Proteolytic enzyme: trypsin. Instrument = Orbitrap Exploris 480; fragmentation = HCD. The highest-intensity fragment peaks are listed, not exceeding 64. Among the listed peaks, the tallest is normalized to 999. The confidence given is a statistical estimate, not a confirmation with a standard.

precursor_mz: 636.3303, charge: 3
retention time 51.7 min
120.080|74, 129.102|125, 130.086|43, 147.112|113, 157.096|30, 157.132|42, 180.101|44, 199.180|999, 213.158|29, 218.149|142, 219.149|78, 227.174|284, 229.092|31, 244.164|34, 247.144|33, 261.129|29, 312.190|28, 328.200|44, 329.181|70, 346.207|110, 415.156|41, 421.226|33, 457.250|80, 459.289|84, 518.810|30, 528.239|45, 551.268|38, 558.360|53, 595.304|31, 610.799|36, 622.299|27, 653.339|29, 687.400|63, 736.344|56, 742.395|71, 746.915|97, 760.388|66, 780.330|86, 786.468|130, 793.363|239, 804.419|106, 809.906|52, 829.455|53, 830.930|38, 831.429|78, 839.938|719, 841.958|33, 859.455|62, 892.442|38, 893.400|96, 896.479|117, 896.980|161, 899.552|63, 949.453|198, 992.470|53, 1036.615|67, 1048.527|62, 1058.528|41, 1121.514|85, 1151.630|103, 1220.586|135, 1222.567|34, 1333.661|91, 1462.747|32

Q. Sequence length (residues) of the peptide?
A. Its length is 19 residues.

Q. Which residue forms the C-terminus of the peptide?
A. Lysine, K.

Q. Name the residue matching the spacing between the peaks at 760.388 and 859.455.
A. The match is valine (V): gap 99.067, residue mass 99.068.

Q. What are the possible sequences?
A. VFDPITSVVGVGNATDSTK [near certain]

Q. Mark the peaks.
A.
120.08 imm. F
129.10 y1-H2O
130.09 y1-NH3
147.11 y1
219.15 a2
247.14 b2
551.27 y5
622.30 y6
736.34 y7
760.39 b7
793.36 y8
830.93 y17++
859.46 b8
892.44 y9
949.45 y10
1048.53 y11

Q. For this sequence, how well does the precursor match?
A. The computed m/z is 636.3301; the error is therefore +0.4 ppm.

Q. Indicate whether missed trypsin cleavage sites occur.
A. There are none.